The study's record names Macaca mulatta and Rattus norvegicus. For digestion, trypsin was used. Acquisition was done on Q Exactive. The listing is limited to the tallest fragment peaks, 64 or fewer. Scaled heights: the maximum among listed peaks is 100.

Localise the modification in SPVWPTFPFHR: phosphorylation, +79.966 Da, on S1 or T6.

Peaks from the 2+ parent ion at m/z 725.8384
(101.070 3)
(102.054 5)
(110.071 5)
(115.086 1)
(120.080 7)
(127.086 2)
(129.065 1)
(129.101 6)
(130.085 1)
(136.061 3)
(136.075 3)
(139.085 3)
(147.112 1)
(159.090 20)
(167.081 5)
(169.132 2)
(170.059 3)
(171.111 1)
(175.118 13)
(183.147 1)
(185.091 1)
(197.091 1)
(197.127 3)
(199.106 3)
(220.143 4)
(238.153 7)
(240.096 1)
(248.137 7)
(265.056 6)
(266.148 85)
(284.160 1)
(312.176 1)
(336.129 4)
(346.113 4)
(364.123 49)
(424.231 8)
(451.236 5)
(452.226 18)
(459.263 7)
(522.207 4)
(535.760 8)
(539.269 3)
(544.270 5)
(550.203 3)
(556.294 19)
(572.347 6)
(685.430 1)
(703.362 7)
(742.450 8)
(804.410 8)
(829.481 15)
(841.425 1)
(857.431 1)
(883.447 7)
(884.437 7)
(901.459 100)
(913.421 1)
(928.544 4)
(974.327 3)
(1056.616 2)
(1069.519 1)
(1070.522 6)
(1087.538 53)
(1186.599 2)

The ion evidence from b_3 at 364.123, y_7 at 901.459 and y_8 at 1087.538 matches a modified S1 and not a modification on T6. S1 is the site: S[Phospho]PVWPTFPFHR.

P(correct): 0.99
What each peak is:
110.071 immonium H
120.080 immonium F
159.090 immonium W
167.081 b_2-H3PO4
169.132 int. PV-CO
171.111 int. PT-CO
175.118 y_1
197.127 int. PV
199.106 int. PT
265.056 b_2
266.148 b_3-H3PO4
312.176 y_2
336.129 a_3
346.113 b_3-H2O
364.123 b_3
451.236 y_7^2
452.226 b_4-H3PO4
522.207 a_4
535.760 y_8-NH3^2
539.269 y_4-NH3
544.270 y_8^2
550.203 b_4
556.294 y_4
703.362 y_5
804.410 y_6
883.447 y_7-H2O
884.437 y_7-NH3
901.459 y_7
1069.519 y_8-H2O
1070.522 y_8-NH3
1087.538 y_8
1186.599 y_9